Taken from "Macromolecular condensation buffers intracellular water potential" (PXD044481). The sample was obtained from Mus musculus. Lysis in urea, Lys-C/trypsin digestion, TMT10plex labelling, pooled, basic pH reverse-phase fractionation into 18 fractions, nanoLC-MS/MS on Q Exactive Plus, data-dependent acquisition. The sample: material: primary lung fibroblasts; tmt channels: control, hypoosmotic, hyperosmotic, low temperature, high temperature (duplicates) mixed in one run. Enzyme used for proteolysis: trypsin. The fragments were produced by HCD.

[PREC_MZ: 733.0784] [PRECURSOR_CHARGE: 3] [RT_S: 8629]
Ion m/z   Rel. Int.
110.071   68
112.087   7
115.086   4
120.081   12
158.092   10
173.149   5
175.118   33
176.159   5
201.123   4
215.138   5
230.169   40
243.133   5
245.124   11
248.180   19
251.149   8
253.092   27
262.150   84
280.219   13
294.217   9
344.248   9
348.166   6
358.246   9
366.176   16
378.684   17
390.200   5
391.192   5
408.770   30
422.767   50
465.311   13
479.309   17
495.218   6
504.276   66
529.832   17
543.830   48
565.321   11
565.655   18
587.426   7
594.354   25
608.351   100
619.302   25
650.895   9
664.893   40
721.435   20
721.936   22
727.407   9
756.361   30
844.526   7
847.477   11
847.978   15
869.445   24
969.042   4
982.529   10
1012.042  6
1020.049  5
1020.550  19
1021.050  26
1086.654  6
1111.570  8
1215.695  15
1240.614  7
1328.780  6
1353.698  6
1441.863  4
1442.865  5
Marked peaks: 175.118 = y1 +R | 262.150 = y2 +S | 391.192 = y3 +E | 504.276 = y4 +L | 619.302 = y5 +D | 756.361 = y6 +H | 378.684 = y6^2 | 869.445 = y7 +L | 982.529 = y8 +I | 1111.570 = y9 +E | 1240.614 = y10 +E | 1353.698 = y11 +L | 587.426 = b1 +[+229.1629]-K[+229.1629] | 294.217 = b1^2 | 358.246 = b2^2 +Q | 844.526 = b3 +E | 422.767 = b3^2 | 479.309 = b4^2 +L | 1086.654 = b5 +E | 543.830 = b5^2 | 1215.695 = b6 +E | 608.351 = b6^2 | 1328.780 = b7 +I | 664.893 = b7^2 | 1441.863 = b8 +L | 721.435 = b8^2 | 847.477 = b10^2 +HD | 158.092 = y1-17 | 245.124 = y2-17 | 727.407 = p-17^3 | 215.138 = EL-28 internal | 243.133 = EL internal | 251.149 = LH internal | 253.092 = HD internal | 366.176 = LHD internal | 495.218 = HDLE internal | 110.071 = immonium H | 112.087 = immonium R-17 | 230.169 = cleaved tag | 721.936 = b8^2 13C | 847.978 = b10^2 13C | 1442.865 = b8 13C
Top hit: [+229.1629]-K[+229.1629]QELEEILHDLESR
Posterior probability: 99%
Modified residues: a TMT 6/10/11-plex tag on the N-terminus and a TMT 6/10/11-plex tag on K1
Explained intensity: 78%
Backbone bonds with an ion: 13 of 13
From protein: Myosin-10 (Myh10, Q61879)
Location: 917-930
Organism: Mus musculus
Order taken from the database: none